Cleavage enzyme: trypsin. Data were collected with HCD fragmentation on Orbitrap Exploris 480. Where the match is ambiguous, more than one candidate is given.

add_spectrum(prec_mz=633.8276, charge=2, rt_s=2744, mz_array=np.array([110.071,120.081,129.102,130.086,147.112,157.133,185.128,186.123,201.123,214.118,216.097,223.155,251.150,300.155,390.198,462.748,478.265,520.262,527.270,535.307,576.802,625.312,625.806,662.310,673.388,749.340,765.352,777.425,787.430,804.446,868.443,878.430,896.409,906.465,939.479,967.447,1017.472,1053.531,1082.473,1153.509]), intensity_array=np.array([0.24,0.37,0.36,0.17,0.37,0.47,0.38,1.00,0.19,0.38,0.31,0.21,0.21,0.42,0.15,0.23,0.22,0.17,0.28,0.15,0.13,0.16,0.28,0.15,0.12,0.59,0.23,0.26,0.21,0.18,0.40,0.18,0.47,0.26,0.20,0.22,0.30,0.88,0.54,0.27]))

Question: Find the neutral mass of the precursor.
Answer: The value is 1265.641 Da, the product of (m/z − 1.00728) and 2.

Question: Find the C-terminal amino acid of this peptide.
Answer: Lysine, symbol K.

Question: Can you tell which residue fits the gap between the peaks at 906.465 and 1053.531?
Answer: Here the gap is 147.066, a match for phenylalanine (F) with its residue mass of 147.068.

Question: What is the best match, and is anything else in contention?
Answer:
1. NVFEGNKPSFK - confident, 99%

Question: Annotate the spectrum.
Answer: 147.112 is y1 +K, 478.265 is y4 +PSF, 777.425 is y7 +GNK, 906.465 is y8 +E, 1053.531 is y9 +F, 527.270 is y9++, 576.802 is y10++ +V, 214.118 is b2 +NV, 129.102 is y1-H2O, 130.086 is y1-NH3, 186.123 is a2, 625.312 is precursor-NH3++, 120.081 is F immonium